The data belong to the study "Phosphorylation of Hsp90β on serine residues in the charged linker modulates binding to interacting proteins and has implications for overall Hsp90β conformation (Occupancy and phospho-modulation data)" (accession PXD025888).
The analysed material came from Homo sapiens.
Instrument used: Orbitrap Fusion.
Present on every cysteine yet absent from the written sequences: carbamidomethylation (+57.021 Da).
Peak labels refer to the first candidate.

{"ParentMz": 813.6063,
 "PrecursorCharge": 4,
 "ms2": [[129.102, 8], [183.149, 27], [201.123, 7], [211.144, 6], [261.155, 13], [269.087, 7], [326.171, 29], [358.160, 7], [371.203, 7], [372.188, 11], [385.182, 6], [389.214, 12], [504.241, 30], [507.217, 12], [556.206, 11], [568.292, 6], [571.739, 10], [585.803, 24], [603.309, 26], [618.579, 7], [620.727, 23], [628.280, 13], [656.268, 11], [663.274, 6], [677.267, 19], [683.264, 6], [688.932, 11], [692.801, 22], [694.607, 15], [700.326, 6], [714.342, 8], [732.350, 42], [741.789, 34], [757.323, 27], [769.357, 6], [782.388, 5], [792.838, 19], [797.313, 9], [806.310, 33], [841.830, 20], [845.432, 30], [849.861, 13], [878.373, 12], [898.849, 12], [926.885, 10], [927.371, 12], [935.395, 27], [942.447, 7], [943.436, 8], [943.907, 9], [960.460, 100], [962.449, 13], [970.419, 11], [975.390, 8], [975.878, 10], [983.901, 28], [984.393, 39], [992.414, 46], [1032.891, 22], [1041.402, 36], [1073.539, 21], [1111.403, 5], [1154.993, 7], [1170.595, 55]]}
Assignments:
ion	m/z
y2	261.16
y3	389.21
y4	504.24
y5	603.31
y6	732.35
y7	845.43
y8	960.46
y9	1073.54
y10	1170.60
y10^2	585.80
b8	1111.40
b8^2	556.21
b9^2	620.73
b10^2	677.27
b11^2	741.79
b12^2	806.31
b13^2	841.83
b14^2	898.85
b15^3	618.58
b17^2	1041.40
b17^3	694.61
y1-H2O	129.10
y3-H2O	371.20
y3-NH3	372.19
y6-H2O	714.34
y8-H2O	942.45
y8-NH3	943.44
b6-H3PO4	769.36
b6-H3PO4^2	385.18
b8-H3PO4^2	507.22
b9-H3PO4^2	571.74
b10-H3PO4^2	628.28
b11-H3PO4^2	692.80
b12-H3PO4^2	757.32
b12-H2O^2	797.31
b13-H3PO4^2	792.84
b14-H3PO4^2	849.86
b15-H3PO4^2	878.37
b16-H3PO4^2	935.40
b16-NH3^2	975.88
b17-H3PO4^2	992.41
b17-NH3^2	1032.89
b20-H3PO4^2	1154.99
internal PI-CO	183.15
internal PI	211.14
internal PID	326.17
internal DEL	358.16
internal PIDIE	568.29
First choice: REREES[Phospho]EDELEEANGNNPIDIEVDQNK (firm)
Modifications: phosphorylation on S6
Precursor error: +1.9 ppm
Source protein: REST corepressor 1 (RCOR1, Q9UKL0)
Residues: 255-281
Residues whose order the peaks leave open: R1-D8, N26-K27